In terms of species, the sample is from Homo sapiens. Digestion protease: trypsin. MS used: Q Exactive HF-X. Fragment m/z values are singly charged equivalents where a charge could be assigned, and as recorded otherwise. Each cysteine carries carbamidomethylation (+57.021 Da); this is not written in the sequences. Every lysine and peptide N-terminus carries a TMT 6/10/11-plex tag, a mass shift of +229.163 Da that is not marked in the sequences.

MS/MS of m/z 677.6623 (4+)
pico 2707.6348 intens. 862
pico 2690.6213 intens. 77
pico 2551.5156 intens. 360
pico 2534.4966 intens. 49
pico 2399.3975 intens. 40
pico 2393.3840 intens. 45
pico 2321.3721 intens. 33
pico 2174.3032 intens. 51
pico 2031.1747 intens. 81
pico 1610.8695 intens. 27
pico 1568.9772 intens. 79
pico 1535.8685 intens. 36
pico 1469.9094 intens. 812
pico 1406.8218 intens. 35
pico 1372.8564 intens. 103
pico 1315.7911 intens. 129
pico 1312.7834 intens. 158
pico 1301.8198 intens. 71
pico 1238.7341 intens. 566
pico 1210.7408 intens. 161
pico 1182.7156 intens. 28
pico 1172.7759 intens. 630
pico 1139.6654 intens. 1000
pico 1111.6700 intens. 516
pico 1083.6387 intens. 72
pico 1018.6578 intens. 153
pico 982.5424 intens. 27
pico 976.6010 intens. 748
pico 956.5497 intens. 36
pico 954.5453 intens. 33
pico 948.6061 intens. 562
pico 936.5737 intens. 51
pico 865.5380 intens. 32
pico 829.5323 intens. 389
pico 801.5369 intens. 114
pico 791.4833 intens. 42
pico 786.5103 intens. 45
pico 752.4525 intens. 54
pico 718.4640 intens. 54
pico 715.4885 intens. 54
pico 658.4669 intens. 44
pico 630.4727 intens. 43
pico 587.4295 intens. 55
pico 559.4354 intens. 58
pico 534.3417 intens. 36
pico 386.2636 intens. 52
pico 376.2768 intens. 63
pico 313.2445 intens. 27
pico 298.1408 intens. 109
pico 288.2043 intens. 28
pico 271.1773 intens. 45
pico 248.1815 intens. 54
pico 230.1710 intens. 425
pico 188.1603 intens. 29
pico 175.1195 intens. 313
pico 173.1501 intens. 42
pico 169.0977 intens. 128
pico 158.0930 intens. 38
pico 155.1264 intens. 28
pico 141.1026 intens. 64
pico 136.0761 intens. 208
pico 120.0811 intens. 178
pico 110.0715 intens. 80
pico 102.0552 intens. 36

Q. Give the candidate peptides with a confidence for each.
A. KAGNFYVPAEPKLAFVIR (confident)

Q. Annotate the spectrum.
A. Imm-E (102.06), Imm-F (120.08), Imm-Y (136.08), PA-CO internal (141.10), y1-NH3+ (158.09), PA internal (169.10), y1+ (175.12), cleaved tag (230.17), y2-NH3+ (271.18), y2+ (288.20), PAE internal (298.14), y4+ (534.34), a1+ (559.44), b1+ (587.43), a2+ (630.47), b2+ (658.47), b3+ (715.49), y6+ (718.46), PAEPK internal (752.45), PKLAF internal (786.51), a4+ (801.54), b4+ (829.53), PAEPKL internal (865.54), a5+ (948.61), b5+ (976.60), a6+ (1111.67), b6+ (1139.67), y8+ (1172.78), a7+ (1210.74), b7+ (1238.73), y9+ (1301.82), y10+ (1372.86), b9+ (1406.82), y11+ (1469.91), b10+ (1535.87), y12+ (1568.98), b14+ (2174.30), b15+ (2321.37), p+ (2707.63)

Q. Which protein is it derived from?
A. Large ribosomal subunit protein uL30 (RPL7, P18124), residues 77 to 94.